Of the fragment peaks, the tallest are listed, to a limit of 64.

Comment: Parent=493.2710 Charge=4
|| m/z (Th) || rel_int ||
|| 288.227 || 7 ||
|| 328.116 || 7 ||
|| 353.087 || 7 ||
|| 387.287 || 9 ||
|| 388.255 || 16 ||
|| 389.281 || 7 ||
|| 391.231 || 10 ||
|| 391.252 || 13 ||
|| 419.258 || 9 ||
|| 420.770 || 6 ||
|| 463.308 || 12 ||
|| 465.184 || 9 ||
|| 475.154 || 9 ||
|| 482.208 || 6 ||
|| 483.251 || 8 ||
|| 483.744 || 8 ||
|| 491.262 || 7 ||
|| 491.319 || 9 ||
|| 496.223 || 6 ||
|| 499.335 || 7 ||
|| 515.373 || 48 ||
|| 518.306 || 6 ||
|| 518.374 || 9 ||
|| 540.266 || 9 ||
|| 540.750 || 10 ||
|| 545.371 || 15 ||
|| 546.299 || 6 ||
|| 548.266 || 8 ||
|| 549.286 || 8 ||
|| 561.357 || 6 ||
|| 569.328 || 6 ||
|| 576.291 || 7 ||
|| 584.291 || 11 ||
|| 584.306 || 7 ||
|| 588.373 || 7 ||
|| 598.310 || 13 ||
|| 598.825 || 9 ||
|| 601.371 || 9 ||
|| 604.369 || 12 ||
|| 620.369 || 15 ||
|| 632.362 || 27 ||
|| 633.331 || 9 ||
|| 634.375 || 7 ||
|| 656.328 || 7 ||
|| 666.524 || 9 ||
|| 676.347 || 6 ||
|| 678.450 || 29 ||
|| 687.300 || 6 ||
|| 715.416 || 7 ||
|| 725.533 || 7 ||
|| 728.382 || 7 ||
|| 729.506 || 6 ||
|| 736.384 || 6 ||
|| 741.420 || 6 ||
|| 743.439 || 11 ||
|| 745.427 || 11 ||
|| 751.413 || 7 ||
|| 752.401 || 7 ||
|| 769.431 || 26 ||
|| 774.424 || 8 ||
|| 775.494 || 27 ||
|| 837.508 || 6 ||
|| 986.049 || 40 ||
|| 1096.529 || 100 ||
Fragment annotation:
| m/z | ion |
|---|---|
| 328.116 | internal PDD |
| 388.255 | y6²⁺ |
| 391.252 | a3 |
| 491.262 | b8²⁺ |
| 515.373 | y4 |
| 598.310 | b10²⁺ |
| 604.369 | a5 |
| 632.362 | b5 |
| 741.420 | a6 |
| 751.413 | b6-H2O |
| 752.401 | b6-NH3 |
| 769.431 | b6 |
| 775.494 | y6 |
| 1096.529 | b9 |
Sequence: RVYVNHPDDVPYKVIR, 0.90
Molecular formula: C90H140N26O24
Calculated monoisotopic mass: 1969.0534 Da
Bond coverage: 6 of 15
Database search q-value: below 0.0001
Observed mass: 1969.055 Da
Residues the ladder does not order: R1-N5, P7-D8, P11-Y12, K13-R16

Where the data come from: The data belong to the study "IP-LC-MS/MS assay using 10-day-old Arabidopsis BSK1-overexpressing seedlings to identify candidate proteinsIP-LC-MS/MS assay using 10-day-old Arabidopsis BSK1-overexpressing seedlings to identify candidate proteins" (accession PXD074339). Source organism: Arabidopsis thaliana. Sample details: material: seedlings; time: 10 days; extract: anti-GFP immunoprecipitation. Digest: trypsin. Acquisition: CID on timsTOF Pro.